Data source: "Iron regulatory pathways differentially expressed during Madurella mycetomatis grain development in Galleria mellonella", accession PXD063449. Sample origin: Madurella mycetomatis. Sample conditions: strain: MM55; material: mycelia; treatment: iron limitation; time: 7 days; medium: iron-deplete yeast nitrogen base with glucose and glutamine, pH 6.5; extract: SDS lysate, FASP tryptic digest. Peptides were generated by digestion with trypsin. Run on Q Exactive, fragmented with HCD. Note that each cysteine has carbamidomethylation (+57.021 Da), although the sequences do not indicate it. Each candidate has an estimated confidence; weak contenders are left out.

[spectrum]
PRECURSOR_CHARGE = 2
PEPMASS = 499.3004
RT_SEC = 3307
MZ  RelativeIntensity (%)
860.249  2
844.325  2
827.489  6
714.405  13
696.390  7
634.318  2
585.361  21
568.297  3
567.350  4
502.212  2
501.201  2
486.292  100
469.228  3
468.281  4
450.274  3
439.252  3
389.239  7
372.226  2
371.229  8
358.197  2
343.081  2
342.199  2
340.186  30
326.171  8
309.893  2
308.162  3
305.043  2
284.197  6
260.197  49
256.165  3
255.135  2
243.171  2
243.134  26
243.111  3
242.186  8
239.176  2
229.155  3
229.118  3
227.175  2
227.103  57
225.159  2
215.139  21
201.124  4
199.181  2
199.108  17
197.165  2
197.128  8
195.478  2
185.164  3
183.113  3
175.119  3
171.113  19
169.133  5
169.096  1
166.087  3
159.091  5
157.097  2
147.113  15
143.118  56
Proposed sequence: GLLEVPELK
Confidence: 0.99
Modified residues: none
Elemental formula: C46H80N10O14
Mass error: +0.7 ppm
Intensity explained: 88%
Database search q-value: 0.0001
Protein match: Elongation factor 1-gamma (MMYC01_210205, A0A175VPX8)
Protein positions: 198-206
Peak labels: a2 (143.12), y1 (147.11), VP-28 internal (169.13), b2 (171.11), VP internal (197.13), PE-28 internal (199.11), LL-28 internal (199.18), EV-28 internal (201.12), LE-28 internal (215.14), PE internal (227.10), LL internal (227.18), EV internal (229.12), y2-18 (242.19), LE internal (243.13), y2-17 (243.17), y2 (260.20), b3 (284.20), EVP-18 internal (308.16), EVP internal (326.17), PEL internal (340.19), LEV internal (342.20), y3-18 (371.23), y3 (389.24), LEVP internal (439.25), y4-18 (468.28), y4 (486.29), y5-18 (567.35), y5 (585.36), y6-18 (696.39), y6 (714.41), y7 (827.49)